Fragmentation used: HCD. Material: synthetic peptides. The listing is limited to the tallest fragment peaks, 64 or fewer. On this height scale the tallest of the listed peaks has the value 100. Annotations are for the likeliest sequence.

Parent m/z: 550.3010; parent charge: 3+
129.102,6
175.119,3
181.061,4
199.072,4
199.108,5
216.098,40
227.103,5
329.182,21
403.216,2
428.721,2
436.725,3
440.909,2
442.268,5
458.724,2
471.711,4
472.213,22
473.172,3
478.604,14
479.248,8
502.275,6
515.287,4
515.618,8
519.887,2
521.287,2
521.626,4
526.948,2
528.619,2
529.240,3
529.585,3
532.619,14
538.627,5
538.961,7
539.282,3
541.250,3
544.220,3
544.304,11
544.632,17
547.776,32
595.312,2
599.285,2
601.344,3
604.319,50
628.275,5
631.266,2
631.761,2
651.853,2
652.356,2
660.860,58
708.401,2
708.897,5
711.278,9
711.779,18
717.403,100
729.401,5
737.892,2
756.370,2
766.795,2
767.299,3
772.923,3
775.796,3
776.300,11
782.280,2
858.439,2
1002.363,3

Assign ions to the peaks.
y1 +R	175.119
y5	599.285
y7++ +RT	428.721
y8++ +T	479.248
y9++ +H	547.776
y10++ +L	604.319
y11++ +I	660.860
y11+++	440.909
y12++ +L	717.403
y12+++	478.604
y13+++ +Q	521.287
b2 +SQ	216.098
b3 +L	329.182
b4 +I	442.268
b13++	737.892
y10-H2O++	595.312
y11-H2O++	651.853
y12-H2O++	708.401
y13-NH3++	772.923
b2-NH3	199.072
y11-H2O++ M+1	652.356

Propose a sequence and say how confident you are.
SQLILHTRTHTGER
P(correct): 0.99